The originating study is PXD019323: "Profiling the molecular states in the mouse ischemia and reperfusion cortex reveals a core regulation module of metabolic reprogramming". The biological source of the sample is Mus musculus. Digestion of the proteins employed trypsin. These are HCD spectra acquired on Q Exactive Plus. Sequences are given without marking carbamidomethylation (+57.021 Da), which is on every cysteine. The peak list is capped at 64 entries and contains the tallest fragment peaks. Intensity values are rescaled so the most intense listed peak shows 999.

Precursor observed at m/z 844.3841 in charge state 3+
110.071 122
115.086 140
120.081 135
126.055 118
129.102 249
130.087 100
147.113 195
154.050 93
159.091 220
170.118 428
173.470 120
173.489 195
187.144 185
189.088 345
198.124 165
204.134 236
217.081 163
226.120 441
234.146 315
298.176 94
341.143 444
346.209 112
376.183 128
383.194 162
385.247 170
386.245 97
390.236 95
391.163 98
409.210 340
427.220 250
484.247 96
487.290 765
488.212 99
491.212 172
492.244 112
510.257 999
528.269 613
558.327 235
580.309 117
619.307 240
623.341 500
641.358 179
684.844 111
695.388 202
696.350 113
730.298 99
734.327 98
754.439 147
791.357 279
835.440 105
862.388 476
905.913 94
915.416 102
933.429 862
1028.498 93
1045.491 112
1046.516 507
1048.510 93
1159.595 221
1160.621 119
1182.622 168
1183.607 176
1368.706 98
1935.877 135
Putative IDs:
1. SEPQDFQEDSWGDTK[+86.0368]HAPGVSK [40%]
Peak identities:
m/z 487.29: y5+
m/z 226.12: int. APG
m/z 189.09: a2+
m/z 234.15: y2+
m/z 129.10: y1-H2O+
m/z 558.33: y6+
m/z 159.09: W immonium
m/z 695.39: y7+
m/z 147.11: y1+
m/z 1182.62: y11+
m/z 217.08: b2+
m/z 120.08: F immonium
m/z 110.07: H immonium
m/z 1045.49: y18++
m/z 684.84: y12++
m/z 130.09: y1-NH3+
m/z 1368.71: y12+
m/z 391.16: int. QDF
m/z 390.24: y4+
m/z 905.91: y16-NH3++